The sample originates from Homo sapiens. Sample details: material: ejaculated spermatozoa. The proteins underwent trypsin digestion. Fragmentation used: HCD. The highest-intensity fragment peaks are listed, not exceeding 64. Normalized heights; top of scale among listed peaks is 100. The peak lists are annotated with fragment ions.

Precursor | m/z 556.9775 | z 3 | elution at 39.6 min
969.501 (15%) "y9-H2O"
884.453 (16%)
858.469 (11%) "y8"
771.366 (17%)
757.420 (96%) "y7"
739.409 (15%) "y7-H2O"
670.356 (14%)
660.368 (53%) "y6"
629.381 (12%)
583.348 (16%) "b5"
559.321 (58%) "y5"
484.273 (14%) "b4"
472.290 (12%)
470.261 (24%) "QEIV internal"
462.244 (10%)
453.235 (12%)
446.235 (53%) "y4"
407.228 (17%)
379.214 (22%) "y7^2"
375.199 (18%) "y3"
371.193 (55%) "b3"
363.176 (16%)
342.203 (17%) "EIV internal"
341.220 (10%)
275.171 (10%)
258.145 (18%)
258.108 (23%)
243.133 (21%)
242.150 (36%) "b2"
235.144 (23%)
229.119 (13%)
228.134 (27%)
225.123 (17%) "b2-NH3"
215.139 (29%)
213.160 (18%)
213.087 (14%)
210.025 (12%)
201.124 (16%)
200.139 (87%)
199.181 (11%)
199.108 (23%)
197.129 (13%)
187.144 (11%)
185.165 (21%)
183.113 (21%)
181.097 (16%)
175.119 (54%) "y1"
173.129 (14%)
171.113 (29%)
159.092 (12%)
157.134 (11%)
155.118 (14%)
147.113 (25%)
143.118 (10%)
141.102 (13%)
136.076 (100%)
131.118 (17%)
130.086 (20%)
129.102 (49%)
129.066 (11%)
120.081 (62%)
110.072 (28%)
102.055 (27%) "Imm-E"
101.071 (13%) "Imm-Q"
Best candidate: IQEIVVETPTLAAER [0.99]
Modifications: none | Formula: C73H125N19O25 | Theoretical neutral mass: 1667.9094 Da | Mass error: +0.8 ppm | Source protein: UBX domain-containing protein 11 (UBXN11, Q5T124) | Position in protein: 368-382